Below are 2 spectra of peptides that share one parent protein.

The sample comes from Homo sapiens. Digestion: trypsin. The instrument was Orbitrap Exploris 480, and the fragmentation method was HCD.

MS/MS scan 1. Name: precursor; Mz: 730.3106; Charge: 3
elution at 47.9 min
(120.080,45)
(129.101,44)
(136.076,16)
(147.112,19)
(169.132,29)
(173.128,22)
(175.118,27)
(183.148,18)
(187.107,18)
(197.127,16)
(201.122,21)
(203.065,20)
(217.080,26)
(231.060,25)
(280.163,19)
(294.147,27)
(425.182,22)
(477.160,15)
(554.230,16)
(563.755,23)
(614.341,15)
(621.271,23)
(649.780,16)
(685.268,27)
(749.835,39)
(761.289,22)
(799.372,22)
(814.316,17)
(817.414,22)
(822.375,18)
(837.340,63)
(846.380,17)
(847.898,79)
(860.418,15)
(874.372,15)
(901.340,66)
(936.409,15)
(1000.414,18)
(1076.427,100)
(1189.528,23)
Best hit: DDATDKDLSDLVSEMEMM[+15.9949]K (0.90) / DDATDKDLSDLVSEMEM[+15.9949]MK (0.05)
The peaks do not settle the modification site.
Interpreted peaks, assuming the first:
1076.427  b10
901.340  y7
837.340  y7-CH4SO
129.101  y1-H2O
294.147  y2
685.268  y5
231.060  b2
1189.528  b11
621.271  y5-CH4SO
761.289  b7
425.182  y3
203.065  a2
147.112  y1
1000.414  y8
814.316  y6
846.380  a8
554.230  y4
936.409  y8-CH4SO
874.372  b8
477.160  int. SEME

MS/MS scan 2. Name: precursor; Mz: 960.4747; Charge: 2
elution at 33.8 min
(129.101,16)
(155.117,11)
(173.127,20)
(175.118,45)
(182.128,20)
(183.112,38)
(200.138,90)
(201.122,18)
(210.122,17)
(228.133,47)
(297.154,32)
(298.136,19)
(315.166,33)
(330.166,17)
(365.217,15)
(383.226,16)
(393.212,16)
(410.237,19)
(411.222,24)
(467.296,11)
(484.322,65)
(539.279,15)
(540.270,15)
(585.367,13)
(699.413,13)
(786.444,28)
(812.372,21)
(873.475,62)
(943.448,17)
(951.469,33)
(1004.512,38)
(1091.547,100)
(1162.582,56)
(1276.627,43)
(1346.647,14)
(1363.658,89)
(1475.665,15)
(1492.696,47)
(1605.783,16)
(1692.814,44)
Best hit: QVSLESNASMSSNTPLVR (0.99)
Interpreted peaks:
1091.547  y10
200.138  a2
1363.658  y13
484.322  y4
873.475  y8
1162.582  y11
1492.696  y14
228.133  b2
175.118  y1
1692.814  y16
1276.627  y12
183.112  int. SL-H2O
1004.512  y9
951.469  parent-H2O++
315.166  b3
297.154  b3-H2O
786.444  y7
411.222  b4-NH3
812.372  b8-NH3
173.127  int. SL-CO
410.237  b4-H2O
298.136  b3-NH3
201.122  int. SL
210.122  b2-H2O
330.166  int. SLE
1605.783  y15
539.279  b5-H2O
1475.665  y14-NH3
585.367  y5
699.413  y6
467.296  y4-NH3

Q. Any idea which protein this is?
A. Fibroblast growth factor receptor 3 (FGFR3, P22607).

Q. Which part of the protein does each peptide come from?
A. QVSLESNASMSSNTPLVR (422-439), DDATDKDLSDLVSEMEMMK (512-530).

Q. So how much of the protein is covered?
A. Residues covered: 37; residues in the protein: 806; coverage: 5%.